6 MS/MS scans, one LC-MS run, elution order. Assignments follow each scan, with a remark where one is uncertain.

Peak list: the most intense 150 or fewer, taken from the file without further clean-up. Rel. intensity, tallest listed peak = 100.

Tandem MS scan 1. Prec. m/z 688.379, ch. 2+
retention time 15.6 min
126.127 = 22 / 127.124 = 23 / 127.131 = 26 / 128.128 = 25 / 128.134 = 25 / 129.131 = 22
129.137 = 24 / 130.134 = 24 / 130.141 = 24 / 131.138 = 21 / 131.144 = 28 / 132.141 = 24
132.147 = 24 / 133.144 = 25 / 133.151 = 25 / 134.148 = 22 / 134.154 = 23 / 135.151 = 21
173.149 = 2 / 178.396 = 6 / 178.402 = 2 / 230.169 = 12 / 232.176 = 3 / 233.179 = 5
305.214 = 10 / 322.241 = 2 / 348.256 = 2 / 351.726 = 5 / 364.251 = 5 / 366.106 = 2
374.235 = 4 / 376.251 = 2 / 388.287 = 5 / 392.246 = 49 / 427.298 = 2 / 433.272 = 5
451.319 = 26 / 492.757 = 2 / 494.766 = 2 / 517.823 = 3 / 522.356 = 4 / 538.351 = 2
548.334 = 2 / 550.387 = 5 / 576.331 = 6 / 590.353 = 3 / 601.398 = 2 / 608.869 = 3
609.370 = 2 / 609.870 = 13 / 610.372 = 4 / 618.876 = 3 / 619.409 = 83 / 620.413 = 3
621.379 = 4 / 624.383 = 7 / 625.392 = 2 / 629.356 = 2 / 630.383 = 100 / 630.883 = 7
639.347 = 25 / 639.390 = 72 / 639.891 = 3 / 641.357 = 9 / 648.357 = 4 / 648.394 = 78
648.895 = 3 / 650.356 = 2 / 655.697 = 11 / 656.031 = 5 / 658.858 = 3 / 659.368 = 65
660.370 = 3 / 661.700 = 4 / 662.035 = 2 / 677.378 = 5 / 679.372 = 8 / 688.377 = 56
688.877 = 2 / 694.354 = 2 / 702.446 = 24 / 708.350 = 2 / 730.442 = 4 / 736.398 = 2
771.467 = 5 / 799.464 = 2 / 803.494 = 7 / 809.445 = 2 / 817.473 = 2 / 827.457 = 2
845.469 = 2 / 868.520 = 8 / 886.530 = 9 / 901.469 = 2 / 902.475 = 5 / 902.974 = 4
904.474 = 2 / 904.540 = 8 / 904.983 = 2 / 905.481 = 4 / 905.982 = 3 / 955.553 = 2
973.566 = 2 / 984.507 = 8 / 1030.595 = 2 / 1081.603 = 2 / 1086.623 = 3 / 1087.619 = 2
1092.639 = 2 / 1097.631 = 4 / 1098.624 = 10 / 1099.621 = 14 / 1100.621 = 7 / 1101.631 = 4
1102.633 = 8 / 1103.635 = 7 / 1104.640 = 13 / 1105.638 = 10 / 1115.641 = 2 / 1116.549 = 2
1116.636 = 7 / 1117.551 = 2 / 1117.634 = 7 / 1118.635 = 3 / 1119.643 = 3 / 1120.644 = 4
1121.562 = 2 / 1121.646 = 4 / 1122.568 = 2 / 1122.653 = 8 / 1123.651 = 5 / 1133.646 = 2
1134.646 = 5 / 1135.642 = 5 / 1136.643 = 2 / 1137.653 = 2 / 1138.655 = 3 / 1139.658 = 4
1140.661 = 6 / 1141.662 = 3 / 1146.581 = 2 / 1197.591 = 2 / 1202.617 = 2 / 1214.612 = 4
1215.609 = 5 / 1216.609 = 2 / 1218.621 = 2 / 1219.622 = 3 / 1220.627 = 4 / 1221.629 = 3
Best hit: (+304.21)-SPST(+79.97)PAK(+304.21)
How sure: 0.95
Competing matches: nothing close
Peak labels:
  451.32 y1
  522.36 y2
  619.41 y3
  984.51 y6
  492.76 y6(2+)
  392.25 b1
  576.33 b3
  601.40 y3-H2O
  702.45 y4-H3PO4
  351.73 y4-H3PO4(2+)
  886.53 y6-H3PO4
  659.37 b4-H3PO4
  827.46 b6-H3PO4
  364.25 a1
  548.33 a3
  639.39 parent-H3PO4(2+)
  679.37 parent-H2O(2+)
  688.38 parent(2+)
  366.11 internal PST(+79.97)
  305.21 intact tag
  126.13 reporter
  127.12 reporter
  127.13 reporter
  128.13 reporter
  128.13 reporter
  129.13 reporter
  129.14 reporter
  130.13 reporter
  130.14 reporter
  131.14 reporter
  131.14 reporter
  132.14 reporter
  132.15 reporter
  133.14 reporter
  133.15 reporter
  134.15 reporter
  134.15 reporter
  135.15 reporter
  620.41 y3 M+1
  639.89 parent-H3PO4(2+) M+1
  660.37 b4-H3PO4 M+1
  688.88 parent(2+) M+1

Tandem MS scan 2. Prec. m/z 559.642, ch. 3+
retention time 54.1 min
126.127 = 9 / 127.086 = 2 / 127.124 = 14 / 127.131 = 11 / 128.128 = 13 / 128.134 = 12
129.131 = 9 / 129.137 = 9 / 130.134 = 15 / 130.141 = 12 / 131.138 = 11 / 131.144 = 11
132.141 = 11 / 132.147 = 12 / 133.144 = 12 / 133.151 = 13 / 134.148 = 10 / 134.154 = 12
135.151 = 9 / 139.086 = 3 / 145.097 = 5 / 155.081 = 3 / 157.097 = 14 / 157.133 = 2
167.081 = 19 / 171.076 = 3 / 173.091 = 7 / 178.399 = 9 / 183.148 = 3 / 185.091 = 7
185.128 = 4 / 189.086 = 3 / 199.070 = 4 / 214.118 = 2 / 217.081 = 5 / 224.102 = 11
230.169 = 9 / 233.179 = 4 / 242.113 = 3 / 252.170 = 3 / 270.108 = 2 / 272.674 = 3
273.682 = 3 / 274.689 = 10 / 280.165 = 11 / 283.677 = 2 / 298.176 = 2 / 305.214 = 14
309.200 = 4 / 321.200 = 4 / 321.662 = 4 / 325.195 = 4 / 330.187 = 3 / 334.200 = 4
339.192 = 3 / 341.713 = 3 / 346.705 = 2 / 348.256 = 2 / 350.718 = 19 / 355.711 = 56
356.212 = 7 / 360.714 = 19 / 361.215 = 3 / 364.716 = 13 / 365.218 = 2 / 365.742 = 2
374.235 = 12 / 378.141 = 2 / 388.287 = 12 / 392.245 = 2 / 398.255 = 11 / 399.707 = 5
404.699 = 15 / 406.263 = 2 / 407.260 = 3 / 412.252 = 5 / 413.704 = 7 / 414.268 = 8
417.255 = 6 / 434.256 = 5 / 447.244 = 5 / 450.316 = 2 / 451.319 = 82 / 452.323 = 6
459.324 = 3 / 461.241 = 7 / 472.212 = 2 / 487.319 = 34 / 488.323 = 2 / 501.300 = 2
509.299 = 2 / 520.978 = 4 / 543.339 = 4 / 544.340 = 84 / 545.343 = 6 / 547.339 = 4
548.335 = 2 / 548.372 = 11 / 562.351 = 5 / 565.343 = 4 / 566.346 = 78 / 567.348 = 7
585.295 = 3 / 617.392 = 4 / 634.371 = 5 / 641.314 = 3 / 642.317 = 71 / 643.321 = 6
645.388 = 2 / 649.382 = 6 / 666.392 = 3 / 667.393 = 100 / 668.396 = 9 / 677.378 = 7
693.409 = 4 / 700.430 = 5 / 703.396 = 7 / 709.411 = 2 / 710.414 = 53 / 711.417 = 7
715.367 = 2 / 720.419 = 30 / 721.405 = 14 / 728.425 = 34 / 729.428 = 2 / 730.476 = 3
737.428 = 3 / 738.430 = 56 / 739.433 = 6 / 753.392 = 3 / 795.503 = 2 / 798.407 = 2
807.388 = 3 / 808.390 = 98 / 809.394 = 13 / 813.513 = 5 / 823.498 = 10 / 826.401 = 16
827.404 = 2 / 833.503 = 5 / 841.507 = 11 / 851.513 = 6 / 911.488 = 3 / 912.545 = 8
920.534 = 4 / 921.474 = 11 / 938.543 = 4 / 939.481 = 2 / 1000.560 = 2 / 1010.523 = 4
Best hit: (+304.21)-S(+79.97)LGPSLATDK(+304.21)
How sure: 0.99
Competing matches: nothing close
Peak labels:
  451.32 y1
  566.35 y2
  283.68 y2(2+)
  667.39 y3
  334.20 y3(2+)
  738.43 y4
  851.51 y5
  938.54 y6
  472.21 b1
  585.30 b2
  642.32 b3
  826.40 b5
  939.48 b6
  1010.52 b7
  548.34 y2-H2O
  649.38 y3-H2O
  325.20 y3-H2O(2+)
  720.42 y4-H2O
  721.41 y4-NH3
  360.71 y4-H2O(2+)
  833.50 y5-H2O
  417.26 y5-H2O(2+)
  920.53 y6-H2O
  509.30 y7-H2O(2+)
  487.32 b2-H3PO4
  544.34 b3-H3PO4
  728.43 b5-H3PO4
  808.39 b5-H2O
  841.51 b6-H3PO4
  921.47 b6-H2O
  912.55 b7-H3PO4
  798.41 a5
  911.49 a6
  127.09 internal GP-CO
  145.10 internal AT-CO
  155.08 internal GP
  157.10 internal PS-CO
  157.13 internal LA-CO
  167.08 internal PS-H2O
  173.09 internal AT
  185.09 internal PS
  185.13 internal LA
  189.09 internal TD-CO
  199.07 internal TD-H2O
  217.08 internal TD
  224.10 internal GPS-H2O
  242.11 internal GPS
  280.17 internal PSL-H2O
  298.18 internal PSL
  305.21 intact tag
  126.13 reporter
  127.12 reporter
  127.13 reporter
  128.13 reporter
  128.13 reporter
  129.13 reporter
  129.14 reporter
  130.13 reporter
  130.14 reporter
  131.14 reporter
  131.14 reporter
  132.14 reporter
  132.15 reporter
  133.14 reporter
  133.15 reporter
  134.15 reporter
  134.15 reporter
  135.15 reporter
  361.22 y4-H2O(2+) M+1
  452.32 y1 M+1
  488.32 b2-H3PO4 M+1
  545.34 b3-H3PO4 M+1
  567.35 y2 M+1
  643.32 b3 M+1
  668.40 y3 M+1
  729.43 b5-H3PO4 M+1
  739.43 y4 M+1
  809.39 b5-H2O M+1
  827.40 b5 M+1

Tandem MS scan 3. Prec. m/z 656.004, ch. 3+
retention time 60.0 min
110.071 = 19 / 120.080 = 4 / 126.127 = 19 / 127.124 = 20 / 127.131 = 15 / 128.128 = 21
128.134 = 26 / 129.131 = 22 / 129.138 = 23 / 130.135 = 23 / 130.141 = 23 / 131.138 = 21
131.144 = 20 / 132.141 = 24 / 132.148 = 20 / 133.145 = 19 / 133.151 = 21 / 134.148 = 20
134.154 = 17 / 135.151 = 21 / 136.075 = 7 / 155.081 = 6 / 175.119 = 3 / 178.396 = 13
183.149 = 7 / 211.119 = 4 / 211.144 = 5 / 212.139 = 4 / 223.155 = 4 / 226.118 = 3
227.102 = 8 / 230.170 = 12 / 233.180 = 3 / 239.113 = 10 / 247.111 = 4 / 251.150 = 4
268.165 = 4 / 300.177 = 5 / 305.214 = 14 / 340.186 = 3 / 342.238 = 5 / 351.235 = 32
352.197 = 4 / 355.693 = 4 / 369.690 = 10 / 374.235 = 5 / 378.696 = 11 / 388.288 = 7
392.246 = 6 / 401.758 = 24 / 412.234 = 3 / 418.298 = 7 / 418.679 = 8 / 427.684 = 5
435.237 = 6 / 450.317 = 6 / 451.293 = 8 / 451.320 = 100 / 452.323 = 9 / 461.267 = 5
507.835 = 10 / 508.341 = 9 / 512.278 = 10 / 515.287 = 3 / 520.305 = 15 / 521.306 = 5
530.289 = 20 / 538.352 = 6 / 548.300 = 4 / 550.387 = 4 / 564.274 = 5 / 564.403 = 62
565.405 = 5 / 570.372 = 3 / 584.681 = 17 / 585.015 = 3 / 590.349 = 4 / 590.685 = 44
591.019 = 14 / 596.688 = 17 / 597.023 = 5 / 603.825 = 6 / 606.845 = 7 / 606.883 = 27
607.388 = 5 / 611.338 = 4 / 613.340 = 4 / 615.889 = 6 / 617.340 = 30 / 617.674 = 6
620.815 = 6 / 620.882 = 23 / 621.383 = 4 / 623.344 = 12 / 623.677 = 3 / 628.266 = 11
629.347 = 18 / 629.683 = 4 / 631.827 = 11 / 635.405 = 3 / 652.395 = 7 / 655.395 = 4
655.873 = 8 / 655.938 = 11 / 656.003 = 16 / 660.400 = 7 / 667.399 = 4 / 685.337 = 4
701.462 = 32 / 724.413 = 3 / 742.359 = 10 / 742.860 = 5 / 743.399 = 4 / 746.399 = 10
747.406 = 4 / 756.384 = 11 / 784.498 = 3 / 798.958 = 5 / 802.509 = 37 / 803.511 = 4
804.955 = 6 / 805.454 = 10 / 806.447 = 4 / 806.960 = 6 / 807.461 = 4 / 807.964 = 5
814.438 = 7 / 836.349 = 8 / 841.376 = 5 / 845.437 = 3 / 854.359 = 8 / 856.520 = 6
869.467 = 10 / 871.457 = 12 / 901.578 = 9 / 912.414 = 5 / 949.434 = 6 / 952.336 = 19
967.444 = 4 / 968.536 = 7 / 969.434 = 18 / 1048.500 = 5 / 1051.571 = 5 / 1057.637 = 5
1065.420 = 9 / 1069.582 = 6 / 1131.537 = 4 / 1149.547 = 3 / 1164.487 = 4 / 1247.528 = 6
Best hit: (+304.21)-SS(+79.97)S(+79.97)PELVTHLK(+304.21)
How sure: 0.90
Competing matches: (+304.21)-S(+79.97)SS(+79.97)PELVTHLK(+304.21) (confidence 0.05)
Peak labels (best match):
  451.32 y1
  564.40 y2
  701.46 y3
  351.24 y3(2+)
  802.51 y4
  401.76 y4(2+)
  901.58 y5
  451.29 y5(2+)
  507.84 y6(2+)
  620.88 y8(2+)
  392.25 b1
  952.34 b5
  1065.42 b6
  1164.49 b7
  784.50 y4-H2O
  461.27 b2-H3PO4
  628.27 b3-H3PO4
  854.36 b5-H3PO4
  967.44 b6-H3PO4
  1247.53 b8-H2O
  623.34 parent-H3PO4(3+)
  656.00 parent(3+)
  340.19 internal PEL
  352.20 internal THL
  110.07 H immonium
  305.21 intact tag
  126.13 reporter
  127.12 reporter
  127.13 reporter
  128.13 reporter
  128.13 reporter
  129.13 reporter
  129.14 reporter
  130.14 reporter
  130.14 reporter
  131.14 reporter
  131.14 reporter
  132.14 reporter
  132.15 reporter
  133.15 reporter
  133.15 reporter
  134.15 reporter
  134.15 reporter
  135.15 reporter
  452.32 y1 M+1
  508.34 y6(2+) M+1
  565.41 y2 M+1
  621.38 y8(2+) M+1
  623.68 parent-H3PO4(3+) M+1
  803.51 y4 M+1

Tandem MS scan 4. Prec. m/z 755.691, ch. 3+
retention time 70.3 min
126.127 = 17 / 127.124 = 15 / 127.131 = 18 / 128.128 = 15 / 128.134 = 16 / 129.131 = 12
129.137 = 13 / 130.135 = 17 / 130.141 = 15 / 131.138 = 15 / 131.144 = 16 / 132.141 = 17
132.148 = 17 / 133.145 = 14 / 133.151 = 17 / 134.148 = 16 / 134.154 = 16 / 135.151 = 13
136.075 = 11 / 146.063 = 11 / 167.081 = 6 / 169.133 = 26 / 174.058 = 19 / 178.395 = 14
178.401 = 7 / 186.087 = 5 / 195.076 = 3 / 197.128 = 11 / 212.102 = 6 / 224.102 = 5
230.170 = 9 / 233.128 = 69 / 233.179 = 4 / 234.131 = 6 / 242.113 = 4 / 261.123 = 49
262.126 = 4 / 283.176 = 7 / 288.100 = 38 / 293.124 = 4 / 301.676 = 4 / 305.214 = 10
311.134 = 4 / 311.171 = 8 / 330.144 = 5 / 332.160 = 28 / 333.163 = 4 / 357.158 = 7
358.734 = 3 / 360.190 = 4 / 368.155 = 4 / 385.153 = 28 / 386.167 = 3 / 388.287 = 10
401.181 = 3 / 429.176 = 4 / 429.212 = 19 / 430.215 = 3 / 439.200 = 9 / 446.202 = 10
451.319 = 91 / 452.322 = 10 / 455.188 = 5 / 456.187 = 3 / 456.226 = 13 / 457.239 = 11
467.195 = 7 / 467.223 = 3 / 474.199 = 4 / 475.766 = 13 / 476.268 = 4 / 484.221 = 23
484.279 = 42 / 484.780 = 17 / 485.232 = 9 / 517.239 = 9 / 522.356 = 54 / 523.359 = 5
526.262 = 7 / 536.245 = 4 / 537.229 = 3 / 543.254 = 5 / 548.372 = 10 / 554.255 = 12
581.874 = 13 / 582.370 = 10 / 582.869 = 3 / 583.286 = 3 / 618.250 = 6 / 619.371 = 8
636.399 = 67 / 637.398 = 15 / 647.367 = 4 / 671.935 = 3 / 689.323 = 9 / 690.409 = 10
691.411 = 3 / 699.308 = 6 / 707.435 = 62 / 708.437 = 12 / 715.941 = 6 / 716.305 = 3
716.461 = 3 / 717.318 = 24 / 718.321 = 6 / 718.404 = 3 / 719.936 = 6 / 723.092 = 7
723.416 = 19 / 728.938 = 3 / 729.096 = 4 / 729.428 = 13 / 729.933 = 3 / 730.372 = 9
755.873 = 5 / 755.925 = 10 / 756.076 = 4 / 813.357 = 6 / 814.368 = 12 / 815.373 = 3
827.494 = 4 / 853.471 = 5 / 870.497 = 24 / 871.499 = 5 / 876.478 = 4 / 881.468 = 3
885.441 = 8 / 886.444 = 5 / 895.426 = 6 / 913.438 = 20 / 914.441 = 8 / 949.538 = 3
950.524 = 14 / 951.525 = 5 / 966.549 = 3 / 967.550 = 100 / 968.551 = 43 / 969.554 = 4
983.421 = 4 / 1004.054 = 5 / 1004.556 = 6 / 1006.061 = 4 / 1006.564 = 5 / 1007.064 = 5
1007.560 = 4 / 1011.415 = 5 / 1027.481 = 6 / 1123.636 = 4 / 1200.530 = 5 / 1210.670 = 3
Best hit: (+42.01)-MNPVYS(+79.97)PGSSGVPYANAK(+304.21)
How sure: 0.90
Competing matches: (+42.01)-MNPVYSPGS(+79.97)SGVPYANAK(+304.21) (confidence 0.10)
Peak labels (best match):
  451.32 y1
  522.36 y2
  636.40 y3
  707.44 y4
  870.50 y5
  967.55 y6
  484.28 y6(2+)
  1123.64 y8
  1210.67 y9
  174.06 b1
  288.10 b2
  385.15 b3
  484.22 b4
  619.37 y3-NH3
  690.41 y4-NH3
  853.47 y5-NH3
  950.52 y6-NH3
  475.77 y6-NH3(2+)
  467.20 b4-NH3
  716.31 b6-H3PO4
  813.36 b7-H3PO4
  1200.53 b12-H3PO4
  146.06 a1
  357.16 a3
  456.23 a4
  169.13 internal PV-CO
  186.09 internal AN
  197.13 internal PV
  212.10 internal NP
  224.10 internal PGS-H2O
  233.13 internal PY-CO
  242.11 internal PGS
  261.12 internal PY
  311.17 internal NPV
  332.16 internal PYA
  360.19 internal PVY
  386.17 internal PGSSG
  446.20 internal PYAN
  485.23 internal PGSSGV
  517.24 internal PYANA
  136.08 Y immonium
  305.21 intact tag
  126.13 reporter
  127.12 reporter
  127.13 reporter
  128.13 reporter
  128.13 reporter
  129.13 reporter
  129.14 reporter
  130.14 reporter
  130.14 reporter
  131.14 reporter
  131.14 reporter
  132.14 reporter
  132.15 reporter
  133.15 reporter
  133.15 reporter
  134.15 reporter
  134.15 reporter
  135.15 reporter
  234.13 internal PY-CO M+1
  262.13 internal PY M+1
  333.16 internal PYA M+1
  452.32 y1 M+1
  476.27 y6-NH3(2+) M+1
  484.78 y6(2+) M+1
  523.36 y2 M+1
  637.40 y3 M+1
  691.41 y4-NH3 M+1
  708.44 y4 M+1
  871.50 y5 M+1
  951.53 y6-NH3 M+1
  968.55 y6 M+1
  969.55 y6 M+2

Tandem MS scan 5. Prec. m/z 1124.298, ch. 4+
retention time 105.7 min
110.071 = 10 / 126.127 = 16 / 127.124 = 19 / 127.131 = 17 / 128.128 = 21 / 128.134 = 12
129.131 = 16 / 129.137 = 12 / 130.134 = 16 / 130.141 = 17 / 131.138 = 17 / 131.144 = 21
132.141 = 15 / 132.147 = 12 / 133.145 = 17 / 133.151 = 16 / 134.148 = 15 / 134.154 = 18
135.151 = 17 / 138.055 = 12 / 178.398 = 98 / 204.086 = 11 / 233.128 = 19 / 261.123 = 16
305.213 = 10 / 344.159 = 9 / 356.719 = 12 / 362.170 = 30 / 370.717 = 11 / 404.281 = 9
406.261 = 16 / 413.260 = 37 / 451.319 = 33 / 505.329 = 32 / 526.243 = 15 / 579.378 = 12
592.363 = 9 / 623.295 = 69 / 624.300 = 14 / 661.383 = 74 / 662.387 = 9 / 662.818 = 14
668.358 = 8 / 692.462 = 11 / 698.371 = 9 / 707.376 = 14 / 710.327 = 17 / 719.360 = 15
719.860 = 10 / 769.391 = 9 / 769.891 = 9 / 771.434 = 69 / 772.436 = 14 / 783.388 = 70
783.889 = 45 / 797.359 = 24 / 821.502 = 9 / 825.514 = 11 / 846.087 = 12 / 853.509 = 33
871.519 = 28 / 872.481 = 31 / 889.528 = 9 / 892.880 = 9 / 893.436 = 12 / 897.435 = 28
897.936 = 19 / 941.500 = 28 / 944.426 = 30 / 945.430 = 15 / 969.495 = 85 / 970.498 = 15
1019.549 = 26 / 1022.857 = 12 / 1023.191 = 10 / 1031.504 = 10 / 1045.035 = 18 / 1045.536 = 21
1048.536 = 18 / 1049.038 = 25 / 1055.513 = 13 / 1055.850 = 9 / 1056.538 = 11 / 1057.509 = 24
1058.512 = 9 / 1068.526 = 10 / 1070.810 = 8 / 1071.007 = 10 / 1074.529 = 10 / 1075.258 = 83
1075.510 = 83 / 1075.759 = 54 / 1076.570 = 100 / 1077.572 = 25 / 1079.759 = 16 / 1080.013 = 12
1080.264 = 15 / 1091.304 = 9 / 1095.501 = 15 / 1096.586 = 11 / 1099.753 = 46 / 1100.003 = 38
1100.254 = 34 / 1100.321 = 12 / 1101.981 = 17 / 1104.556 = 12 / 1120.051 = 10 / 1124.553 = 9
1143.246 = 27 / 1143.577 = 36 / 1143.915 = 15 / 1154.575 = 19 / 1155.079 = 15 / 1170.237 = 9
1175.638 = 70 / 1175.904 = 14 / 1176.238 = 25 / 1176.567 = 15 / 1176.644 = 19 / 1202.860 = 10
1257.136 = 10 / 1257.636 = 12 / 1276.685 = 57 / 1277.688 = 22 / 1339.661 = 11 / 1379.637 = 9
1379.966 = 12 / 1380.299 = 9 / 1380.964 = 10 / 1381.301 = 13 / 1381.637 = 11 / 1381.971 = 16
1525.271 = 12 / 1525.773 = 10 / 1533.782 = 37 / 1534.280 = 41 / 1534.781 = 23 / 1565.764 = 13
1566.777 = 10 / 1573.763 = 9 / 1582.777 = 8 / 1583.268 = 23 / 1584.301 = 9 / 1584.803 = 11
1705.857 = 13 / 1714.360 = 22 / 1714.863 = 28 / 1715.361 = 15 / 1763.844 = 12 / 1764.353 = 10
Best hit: (+304.21)-TVSS(+79.97)PIPYTPSPSSSRPIS(+79.97)PGLSYASHTVGFTPPTSLTR
How sure: 0.35
Competing matches: (+304.21)-TVSS(+79.97)PIPYTPS(+79.97)PSSSRPISPGLSYASHTVGFTPPTSLTR (confidence 0.25); (+304.21)-TVSS(+79.97)PIPYTPSPSSS(+79.97)RPISPGLSYASHTVGFTPPTSLTR (confidence 0.10); (+304.21)-TVSS(+79.97)PIPYTPSPS(+79.97)SSRPISPGLSYASHTVGFTPPTSLTR (confidence 0.05)
Peak labels (best match):
  771.43 y7
  872.48 y8
  1019.55 y9
  1076.57 y10
  1175.64 y11
  1276.69 y12
  707.38 y13(2+)
  1045.04 y20(2+)
  1582.78 y30(2+)
  1055.51 y30(3+)
  1175.90 y33(3+)
  406.26 b1
  505.33 b2
  592.36 b3
  969.50 b6
  698.37 y13-H2O(2+)
  1533.78 y30-H3PO4(2+)
  1573.76 y30-H2O(2+)
  1584.30 y31-H3PO4(2+)
  1714.36 y33-H3PO4(2+)
  661.38 b4-H3PO4
  871.52 b6-H3PO4
  1048.54 b7-H2O
  1154.58 b19-H3PO4(2+)
  941.50 a6
  344.16 internal PYT-H2O
  362.17 internal PYT
  110.07 H immonium
  305.21 intact tag
  126.13 reporter
  127.12 reporter
  127.13 reporter
  128.13 reporter
  128.13 reporter
  129.13 reporter
  129.14 reporter
  130.13 reporter
  130.14 reporter
  131.14 reporter
  131.14 reporter
  132.14 reporter
  132.15 reporter
  133.15 reporter
  133.15 reporter
  134.15 reporter
  134.15 reporter
  135.15 reporter
  662.39 b4-H3PO4 M+1
  772.44 y7 M+1
  970.50 b6 M+1
  1045.54 y20(2+) M+1
  1055.85 y30(3+) M+1
  1077.57 y10 M+1
  1155.08 b19-H3PO4(2+) M+1
  1176.24 y33(3+) M+1
  1176.57 y33(3+) M+2
  1277.69 y12 M+1
  1534.28 y30-H3PO4(2+) M+1
  1534.78 y30-H3PO4(2+) M+2
  1583.27 y30(2+) M+1
  1584.80 y31-H3PO4(2+) M+1
  1714.86 y33-H3PO4(2+) M+1
  1715.36 y33-H3PO4(2+) M+2

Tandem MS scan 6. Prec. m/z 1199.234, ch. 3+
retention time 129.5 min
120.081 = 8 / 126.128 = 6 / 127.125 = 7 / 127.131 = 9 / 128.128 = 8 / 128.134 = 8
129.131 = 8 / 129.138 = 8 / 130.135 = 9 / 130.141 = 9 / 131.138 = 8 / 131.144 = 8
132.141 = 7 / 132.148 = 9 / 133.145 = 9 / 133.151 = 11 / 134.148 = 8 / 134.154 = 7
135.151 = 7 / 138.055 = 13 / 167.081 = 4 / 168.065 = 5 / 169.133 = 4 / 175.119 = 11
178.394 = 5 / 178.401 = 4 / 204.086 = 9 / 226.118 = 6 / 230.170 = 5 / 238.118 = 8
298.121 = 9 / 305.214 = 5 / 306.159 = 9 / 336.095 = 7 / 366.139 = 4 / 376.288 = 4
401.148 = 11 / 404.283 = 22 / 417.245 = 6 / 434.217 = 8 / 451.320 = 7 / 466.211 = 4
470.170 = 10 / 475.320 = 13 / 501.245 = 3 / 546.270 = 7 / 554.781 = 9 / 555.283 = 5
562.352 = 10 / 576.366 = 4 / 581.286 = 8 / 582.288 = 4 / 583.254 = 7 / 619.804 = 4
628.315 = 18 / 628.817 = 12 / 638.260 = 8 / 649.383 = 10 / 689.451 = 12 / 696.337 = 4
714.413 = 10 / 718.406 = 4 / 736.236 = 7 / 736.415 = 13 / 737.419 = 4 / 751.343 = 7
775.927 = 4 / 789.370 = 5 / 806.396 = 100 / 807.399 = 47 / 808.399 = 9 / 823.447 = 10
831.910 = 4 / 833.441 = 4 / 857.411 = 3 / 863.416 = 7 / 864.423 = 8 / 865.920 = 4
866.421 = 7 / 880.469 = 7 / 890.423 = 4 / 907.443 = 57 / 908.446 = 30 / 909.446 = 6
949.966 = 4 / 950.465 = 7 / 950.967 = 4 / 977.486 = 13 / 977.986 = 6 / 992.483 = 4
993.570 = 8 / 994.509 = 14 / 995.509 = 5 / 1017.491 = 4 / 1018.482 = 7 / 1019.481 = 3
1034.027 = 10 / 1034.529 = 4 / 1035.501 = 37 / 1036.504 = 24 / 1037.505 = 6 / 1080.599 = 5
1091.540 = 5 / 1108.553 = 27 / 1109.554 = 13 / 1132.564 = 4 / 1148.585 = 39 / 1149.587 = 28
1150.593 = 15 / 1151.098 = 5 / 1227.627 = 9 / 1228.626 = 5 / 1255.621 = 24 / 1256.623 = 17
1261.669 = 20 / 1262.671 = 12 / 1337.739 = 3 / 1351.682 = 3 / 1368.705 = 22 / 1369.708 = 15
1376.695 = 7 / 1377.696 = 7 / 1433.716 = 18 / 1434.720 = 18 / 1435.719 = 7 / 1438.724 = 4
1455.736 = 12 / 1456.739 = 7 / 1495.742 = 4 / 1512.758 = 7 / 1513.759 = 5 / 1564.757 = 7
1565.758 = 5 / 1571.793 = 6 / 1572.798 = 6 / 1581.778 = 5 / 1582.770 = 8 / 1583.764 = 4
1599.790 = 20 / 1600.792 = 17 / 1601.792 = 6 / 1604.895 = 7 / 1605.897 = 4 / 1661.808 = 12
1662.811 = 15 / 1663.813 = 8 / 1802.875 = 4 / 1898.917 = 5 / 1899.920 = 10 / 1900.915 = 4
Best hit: (+304.21)-VASSSSGNNFLSGSPAS(+79.97)PMGDILQTPQFQMR
How sure: 0.99
Competing matches: nothing close
Peak labels:
  175.12 y1
  306.16 y2
  434.22 y3
  581.29 y4
  806.40 y6
  907.44 y7
  1035.50 y8
  1148.59 y9
  1261.67 y10
  1376.70 y11
  1433.72 y12
  1564.76 y13
  1661.81 y14
  404.28 b1
  475.32 b2
  562.35 b3
  649.38 b4
  736.42 b5
  823.45 b6
  880.47 b7
  994.51 b8
  1108.55 b9
  1255.62 b10
  1368.71 b11
  1455.74 b12
  1512.76 b13
  1599.79 b14
  789.37 y6-NH3
  890.42 y7-NH3
  1017.49 y8-H2O
  1018.48 y8-NH3
  865.92 y15-H3PO4(2+)
  1898.92 y17-H3PO4
  949.97 y17-H3PO4(2+)
  718.41 b5-H2O
  977.49 b8-NH3
  1351.68 b11-NH3
  1495.74 b13-NH3
  1581.78 b14-H2O
  1582.77 b14-NH3
  376.29 a1
  1227.63 a10
  1571.79 a14
  226.12 internal PQ
  336.10 internal PAS(+79.97)
  401.15 internal PMGD
  501.25 internal PQFQ
  120.08 F immonium
  305.21 intact tag
  126.13 reporter
  127.13 reporter
  127.13 reporter
  128.13 reporter
  128.13 reporter
  129.13 reporter
  129.14 reporter
  130.14 reporter
  130.14 reporter
  131.14 reporter
  131.14 reporter
  132.14 reporter
  132.15 reporter
  133.15 reporter
  133.15 reporter
  134.15 reporter
  134.15 reporter
  135.15 reporter
  582.29 y4 M+1
  737.42 b5 M+1
  807.40 y6 M+1
  808.40 y6 M+2
  866.42 y15-H3PO4(2+) M+1
  908.45 y7 M+1
  909.45 y7 M+2
  950.47 y17-H3PO4(2+) M+1
  950.97 y17-H3PO4(2+) M+2
  995.51 b8 M+1
  1019.48 y8-NH3 M+1
  1036.50 y8 M+1
  1037.51 y8 M+2
  1109.55 b9 M+1
  1149.59 y9 M+1
  1150.59 y9 M+2
  1228.63 a10 M+1
  1256.62 b10 M+1
  1262.67 y10 M+1
  1369.71 b11 M+1
  1377.70 y11 M+1
  1434.72 y12 M+1
  1435.72 y12 M+2
  1456.74 b12 M+1
  1513.76 b13 M+1
  1565.76 y13 M+1
  1572.80 a14 M+1
  1583.76 b14-NH3 M+1
  1600.79 b14 M+1
  1601.79 b14 M+2
  1662.81 y14 M+1
  1663.81 y14 M+2
  1899.92 y17-H3PO4 M+1
  1900.92 y17-H3PO4 M+2

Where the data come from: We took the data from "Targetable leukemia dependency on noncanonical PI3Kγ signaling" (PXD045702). Sample species: Homo sapiens. Urea lysis, reduction/alkylation, LysC/trypsin digestion, TMTpro-18plex labelling, Fe-NTA phosphopeptide enrichment (mini-phos), StageTip desalting; nanoLC on Accucore C18 column, Orbitrap Fusion Lumos with FAIMSpro, high-resolution MS2. Sample conditions: extract: phosphopeptide enrichment (Fe-NTA). Proteins were cut into peptides with trypsin. Acquisition: HCD on Orbitrap Fusion Lumos.